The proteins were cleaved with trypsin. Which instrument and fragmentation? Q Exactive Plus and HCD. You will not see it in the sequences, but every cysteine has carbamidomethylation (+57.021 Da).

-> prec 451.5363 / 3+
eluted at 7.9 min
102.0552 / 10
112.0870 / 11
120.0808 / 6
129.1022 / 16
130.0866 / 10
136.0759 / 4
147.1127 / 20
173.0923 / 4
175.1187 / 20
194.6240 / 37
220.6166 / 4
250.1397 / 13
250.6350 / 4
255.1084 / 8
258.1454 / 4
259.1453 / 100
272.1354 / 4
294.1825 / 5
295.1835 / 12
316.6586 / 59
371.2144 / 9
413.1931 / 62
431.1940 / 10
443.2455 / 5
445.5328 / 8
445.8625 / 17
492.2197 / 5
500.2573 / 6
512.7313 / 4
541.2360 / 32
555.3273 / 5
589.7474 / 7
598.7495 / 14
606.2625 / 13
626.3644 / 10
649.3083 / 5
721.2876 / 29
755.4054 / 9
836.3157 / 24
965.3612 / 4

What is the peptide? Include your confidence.
DRGYGGDDEGRR [firm]

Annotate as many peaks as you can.
y4(2+) (259.1453); y11(3+) (413.1931); y5(2+) (316.6586); y3(2+) (194.6240); y10(2+) (541.2360); b7 (721.2876); b8 (836.3157); y1 (175.1187); precursor-NH3(3+) (445.8625); y4-H2O(2+) (250.1397); b6 (606.2625); imm(R-NH3) (112.0870); imm(E) (102.0552); y8(2+) (431.1940); y3-NH3 (371.2144); b2-NH3 (255.1084); precursor-H2O(3+) (445.5328); b11(2+) (589.7474); y4-NH3 (500.2573); b4 (492.2197); b9 (965.3612); imm(Y) (136.0759); b2 (272.1354); y4-NH3(2+) (250.6350)